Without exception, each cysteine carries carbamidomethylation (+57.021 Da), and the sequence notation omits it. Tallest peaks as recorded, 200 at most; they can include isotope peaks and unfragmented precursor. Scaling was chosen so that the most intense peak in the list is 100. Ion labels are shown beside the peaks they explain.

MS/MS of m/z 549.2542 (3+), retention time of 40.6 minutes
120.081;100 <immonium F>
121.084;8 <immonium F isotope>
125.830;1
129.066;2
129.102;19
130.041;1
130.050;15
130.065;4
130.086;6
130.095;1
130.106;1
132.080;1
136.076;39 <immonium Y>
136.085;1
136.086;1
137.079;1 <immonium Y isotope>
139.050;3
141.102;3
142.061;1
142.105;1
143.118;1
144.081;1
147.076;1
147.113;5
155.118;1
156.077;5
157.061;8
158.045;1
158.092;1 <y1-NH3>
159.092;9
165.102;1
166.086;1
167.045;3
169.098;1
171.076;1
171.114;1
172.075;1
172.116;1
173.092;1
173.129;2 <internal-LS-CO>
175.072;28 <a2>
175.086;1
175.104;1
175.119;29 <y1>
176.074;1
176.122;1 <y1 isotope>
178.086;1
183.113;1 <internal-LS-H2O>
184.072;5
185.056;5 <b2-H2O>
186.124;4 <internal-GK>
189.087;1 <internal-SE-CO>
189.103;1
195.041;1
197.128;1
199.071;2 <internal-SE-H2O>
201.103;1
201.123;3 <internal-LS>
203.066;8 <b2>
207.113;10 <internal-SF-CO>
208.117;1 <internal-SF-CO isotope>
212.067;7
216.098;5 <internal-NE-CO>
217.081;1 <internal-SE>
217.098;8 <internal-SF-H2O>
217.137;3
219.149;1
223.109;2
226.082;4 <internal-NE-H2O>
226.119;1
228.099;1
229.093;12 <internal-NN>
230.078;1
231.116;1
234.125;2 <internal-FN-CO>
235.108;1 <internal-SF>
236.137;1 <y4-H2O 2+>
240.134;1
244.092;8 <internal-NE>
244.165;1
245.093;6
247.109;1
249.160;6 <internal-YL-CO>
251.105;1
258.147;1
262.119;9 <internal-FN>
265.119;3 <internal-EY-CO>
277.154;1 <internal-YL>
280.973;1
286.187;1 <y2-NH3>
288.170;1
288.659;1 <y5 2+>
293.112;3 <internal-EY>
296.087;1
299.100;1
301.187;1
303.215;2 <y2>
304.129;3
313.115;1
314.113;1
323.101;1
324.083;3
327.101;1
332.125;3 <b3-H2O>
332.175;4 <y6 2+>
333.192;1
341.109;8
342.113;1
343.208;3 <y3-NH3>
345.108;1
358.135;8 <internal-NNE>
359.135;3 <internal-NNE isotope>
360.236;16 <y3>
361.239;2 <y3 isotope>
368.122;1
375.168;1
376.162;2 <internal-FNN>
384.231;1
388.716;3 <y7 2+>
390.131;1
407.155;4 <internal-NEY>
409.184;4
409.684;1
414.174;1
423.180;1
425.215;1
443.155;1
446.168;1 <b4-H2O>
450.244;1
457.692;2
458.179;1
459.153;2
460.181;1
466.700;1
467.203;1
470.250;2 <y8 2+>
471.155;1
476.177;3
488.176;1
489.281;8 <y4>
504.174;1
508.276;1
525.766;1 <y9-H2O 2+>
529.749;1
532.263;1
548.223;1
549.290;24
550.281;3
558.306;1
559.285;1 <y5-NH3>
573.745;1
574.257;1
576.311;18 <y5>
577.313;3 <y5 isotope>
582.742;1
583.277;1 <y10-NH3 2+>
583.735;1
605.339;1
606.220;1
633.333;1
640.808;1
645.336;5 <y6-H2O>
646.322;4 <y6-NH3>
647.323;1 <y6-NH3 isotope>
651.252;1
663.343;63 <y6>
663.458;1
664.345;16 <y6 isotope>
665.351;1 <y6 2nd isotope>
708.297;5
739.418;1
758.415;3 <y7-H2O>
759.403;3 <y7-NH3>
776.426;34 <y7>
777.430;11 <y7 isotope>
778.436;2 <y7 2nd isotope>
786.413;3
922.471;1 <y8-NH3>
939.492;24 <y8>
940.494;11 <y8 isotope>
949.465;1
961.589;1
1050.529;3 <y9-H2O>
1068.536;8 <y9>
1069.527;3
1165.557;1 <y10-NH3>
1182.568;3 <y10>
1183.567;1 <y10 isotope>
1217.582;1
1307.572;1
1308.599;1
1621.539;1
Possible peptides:
1. DSFNNEYLSSEGKR	99%
Precursor error: +1.7 ppm
Intensity explained: 70%
Bond coverage: 11 of 13
Residues whose order the peaks leave open: D1-S2, F3-N4

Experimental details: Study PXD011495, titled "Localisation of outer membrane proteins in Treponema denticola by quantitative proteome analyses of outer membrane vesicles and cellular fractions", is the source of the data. This one is from Treponema denticola ATCC 35405. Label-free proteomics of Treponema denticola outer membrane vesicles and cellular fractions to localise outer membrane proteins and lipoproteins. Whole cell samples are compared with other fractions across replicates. Experimental condition: strain: ATCC 35405. The protease here was trypsin. For these measurements the instrument was Q Exactive and fragmentation was done by HCD.